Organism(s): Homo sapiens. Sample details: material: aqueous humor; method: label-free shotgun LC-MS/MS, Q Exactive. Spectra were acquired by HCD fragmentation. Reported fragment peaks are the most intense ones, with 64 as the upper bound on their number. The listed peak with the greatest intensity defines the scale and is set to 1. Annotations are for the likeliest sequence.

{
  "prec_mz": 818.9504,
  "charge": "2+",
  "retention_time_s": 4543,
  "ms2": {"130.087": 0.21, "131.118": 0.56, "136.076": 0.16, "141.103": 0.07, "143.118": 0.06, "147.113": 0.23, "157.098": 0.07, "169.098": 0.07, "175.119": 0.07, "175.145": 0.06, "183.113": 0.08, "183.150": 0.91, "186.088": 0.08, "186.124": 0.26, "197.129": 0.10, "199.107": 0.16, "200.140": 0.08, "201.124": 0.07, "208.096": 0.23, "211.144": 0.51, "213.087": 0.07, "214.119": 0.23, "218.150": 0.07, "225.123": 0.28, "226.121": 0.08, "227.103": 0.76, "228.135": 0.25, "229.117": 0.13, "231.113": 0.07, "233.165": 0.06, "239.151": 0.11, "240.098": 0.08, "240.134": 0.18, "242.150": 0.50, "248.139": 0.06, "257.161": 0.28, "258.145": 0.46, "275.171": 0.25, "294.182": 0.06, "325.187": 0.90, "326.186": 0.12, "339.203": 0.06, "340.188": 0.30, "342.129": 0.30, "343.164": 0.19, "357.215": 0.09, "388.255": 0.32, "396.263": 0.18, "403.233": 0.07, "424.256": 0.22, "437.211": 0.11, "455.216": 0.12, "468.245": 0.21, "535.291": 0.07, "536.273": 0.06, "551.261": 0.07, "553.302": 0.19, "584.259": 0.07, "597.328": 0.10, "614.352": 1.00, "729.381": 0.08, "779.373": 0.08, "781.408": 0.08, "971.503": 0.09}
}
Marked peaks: {"147.113": "y1+", "275.171": "y2+", "388.255": "y3+", "614.352": "y5+", "729.381": "y6+", "971.503": "y8+", "242.150": "b2+", "339.203": "b3+", "130.087": "y1-NH3+", "257.161": "y2-H2O+", "258.145": "y2-NH3+", "597.328": "y5-NH3+", "225.123": "b2-NH3+", "325.187": "int PLN", "340.188": "int PEI", "342.129": "int DPE", "343.164": "int NVE", "424.256": "int PLNV", "455.216": "int EIDP", "468.245": "int PEIQ", "553.302": "int PLNVE"}
Suggested sequence: LQPLNVEIDPEIQK via the M+1 peak
Probability correct: 0.85
Other candidates: LQPLN(deam)VEIDPEIQK - 0.05
Modifications: none | Molecular formula: C73H122N18O24 | Bonds covered: 8 of 13 | Protein match: Keratin, type II cytoskeletal 1 (KRT1, P04264) | Organism: Homo sapiens